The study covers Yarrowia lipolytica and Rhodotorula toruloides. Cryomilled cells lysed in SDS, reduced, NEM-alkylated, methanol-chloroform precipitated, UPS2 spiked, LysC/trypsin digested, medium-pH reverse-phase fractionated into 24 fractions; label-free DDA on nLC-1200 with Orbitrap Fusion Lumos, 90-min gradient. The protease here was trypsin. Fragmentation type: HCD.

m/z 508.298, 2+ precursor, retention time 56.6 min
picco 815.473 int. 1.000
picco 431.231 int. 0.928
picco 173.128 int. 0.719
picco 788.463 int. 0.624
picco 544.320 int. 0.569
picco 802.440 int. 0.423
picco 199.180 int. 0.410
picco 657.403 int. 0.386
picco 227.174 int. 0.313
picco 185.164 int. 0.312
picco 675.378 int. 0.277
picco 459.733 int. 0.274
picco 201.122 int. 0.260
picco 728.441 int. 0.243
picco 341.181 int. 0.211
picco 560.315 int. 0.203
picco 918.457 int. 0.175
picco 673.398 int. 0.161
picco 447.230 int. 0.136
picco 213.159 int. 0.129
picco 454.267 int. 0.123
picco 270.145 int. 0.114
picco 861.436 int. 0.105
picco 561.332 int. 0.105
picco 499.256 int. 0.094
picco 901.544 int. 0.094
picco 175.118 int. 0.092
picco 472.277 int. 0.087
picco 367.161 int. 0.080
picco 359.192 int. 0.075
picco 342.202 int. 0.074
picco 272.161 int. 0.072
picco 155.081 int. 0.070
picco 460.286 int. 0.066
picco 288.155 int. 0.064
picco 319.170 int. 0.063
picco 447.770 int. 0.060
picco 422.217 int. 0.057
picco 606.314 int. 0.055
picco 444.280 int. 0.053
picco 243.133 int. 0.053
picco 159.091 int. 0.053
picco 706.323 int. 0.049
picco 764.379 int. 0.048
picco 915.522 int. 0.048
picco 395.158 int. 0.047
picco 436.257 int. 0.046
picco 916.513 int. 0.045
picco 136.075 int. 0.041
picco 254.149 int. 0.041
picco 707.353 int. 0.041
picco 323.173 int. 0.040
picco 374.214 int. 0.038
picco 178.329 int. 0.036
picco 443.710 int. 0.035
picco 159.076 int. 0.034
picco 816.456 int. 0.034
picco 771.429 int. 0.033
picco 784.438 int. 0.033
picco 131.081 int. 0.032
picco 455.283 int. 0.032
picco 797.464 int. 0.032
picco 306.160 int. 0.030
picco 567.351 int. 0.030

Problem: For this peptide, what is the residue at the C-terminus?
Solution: The residue is arginine (R).

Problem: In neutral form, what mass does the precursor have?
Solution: 1014.581 Da, obtained as 2 × (m/z − 1.00728).

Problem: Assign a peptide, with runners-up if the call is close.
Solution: SLSALLGQAR
P(correct): 99%

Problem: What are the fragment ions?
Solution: 131.081 [SA-CO internal], 159.076 [SA internal], 173.128 [a2], 175.118 [y1], 199.180 [LL-CO internal], 201.122 [b2], 227.174 [LL internal], 254.149 [LSA-H2O internal], 270.145 [b3-H2O], 272.161 [LSA internal], 288.155 [b3], 341.181 [b4-H2O], 359.192 [b4], 374.214 [y3], 431.231 [y4], 444.280 [a5], 454.267 [b5-H2O], 472.277 [b5], 544.320 [y5], 567.351 [b6-H2O], 657.403 [y6], 728.441 [y7], 797.464 [y8-H2O], 815.473 [y8]